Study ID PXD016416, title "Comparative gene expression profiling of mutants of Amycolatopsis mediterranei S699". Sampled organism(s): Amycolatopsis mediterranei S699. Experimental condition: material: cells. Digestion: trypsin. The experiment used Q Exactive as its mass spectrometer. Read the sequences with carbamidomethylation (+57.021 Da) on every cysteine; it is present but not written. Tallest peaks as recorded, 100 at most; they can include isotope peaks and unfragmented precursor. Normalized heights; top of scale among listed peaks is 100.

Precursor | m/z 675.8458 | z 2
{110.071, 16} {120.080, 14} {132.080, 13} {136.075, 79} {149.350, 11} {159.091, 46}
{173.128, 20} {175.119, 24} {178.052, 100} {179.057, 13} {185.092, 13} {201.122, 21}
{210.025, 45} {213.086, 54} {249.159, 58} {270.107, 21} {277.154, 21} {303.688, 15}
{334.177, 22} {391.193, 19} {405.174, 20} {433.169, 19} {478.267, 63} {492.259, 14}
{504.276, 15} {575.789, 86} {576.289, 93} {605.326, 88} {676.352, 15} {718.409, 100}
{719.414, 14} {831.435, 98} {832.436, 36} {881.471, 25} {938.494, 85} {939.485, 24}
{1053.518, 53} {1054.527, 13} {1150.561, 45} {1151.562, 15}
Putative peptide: ISPDGYLTLTDR, confident, 99%
Modifications: none; Formula: C59H95N15O21; Monoisotopic mass: 1349.6827 Da; Precursor mass error: -4.2 ppm; Bond coverage: 9 of 11; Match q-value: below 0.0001; Source protein: Long-chain-fatty-acid--CoA ligase (RAM_43160, A0A9R0UDL7); Species: Amycolatopsis mediterranei; Observed mass: 1349.677 Da; Stretches of unproven order: I1-S2, T10-D11
Peak labels:
m/z 175.119: y1
m/z 391.193: y3
m/z 504.276: y4
m/z 605.326: y5
m/z 718.409: y6
m/z 881.471: y7
m/z 938.494: y8
m/z 1053.518: y9
m/z 575.789: y10^2
m/z 201.122: b2
m/z 173.128: a2
m/z 185.092: int(SP)
m/z 213.086: int(PD)
m/z 249.159: int(YL-CO)
m/z 270.107: int(PDG)
m/z 277.154: int(YL)
m/z 334.177: int(GYL)
m/z 433.169: int(PDGY)
m/z 136.075: imm(Y)
m/z 576.289: y10^2 13C
m/z 719.414: y6 13C
m/z 1054.527: y9 13C